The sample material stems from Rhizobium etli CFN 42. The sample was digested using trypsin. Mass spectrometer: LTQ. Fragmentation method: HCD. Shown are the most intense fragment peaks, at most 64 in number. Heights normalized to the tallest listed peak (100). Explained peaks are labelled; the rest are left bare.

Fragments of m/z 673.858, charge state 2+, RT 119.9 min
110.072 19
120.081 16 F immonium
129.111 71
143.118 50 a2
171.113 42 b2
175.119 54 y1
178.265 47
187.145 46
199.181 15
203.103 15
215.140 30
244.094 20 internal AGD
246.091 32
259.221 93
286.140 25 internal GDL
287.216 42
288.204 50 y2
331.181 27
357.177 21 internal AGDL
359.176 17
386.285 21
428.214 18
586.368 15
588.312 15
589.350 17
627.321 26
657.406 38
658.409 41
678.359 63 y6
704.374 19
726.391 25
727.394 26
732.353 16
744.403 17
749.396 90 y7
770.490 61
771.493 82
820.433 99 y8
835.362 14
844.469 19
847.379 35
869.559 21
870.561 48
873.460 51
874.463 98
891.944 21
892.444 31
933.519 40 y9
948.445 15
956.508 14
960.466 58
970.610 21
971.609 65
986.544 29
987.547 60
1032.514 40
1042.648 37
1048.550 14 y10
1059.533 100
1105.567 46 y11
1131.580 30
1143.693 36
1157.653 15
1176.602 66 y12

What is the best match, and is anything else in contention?
* AVAGDLAAGGEFLR [99%]
Probably co-isolated: GMGLIFVSHDLR/2 at m/z 672.86, with b3 246.09, b4 359.18, y5 627.32, y6 726.39, y7 873.46, y8 986.54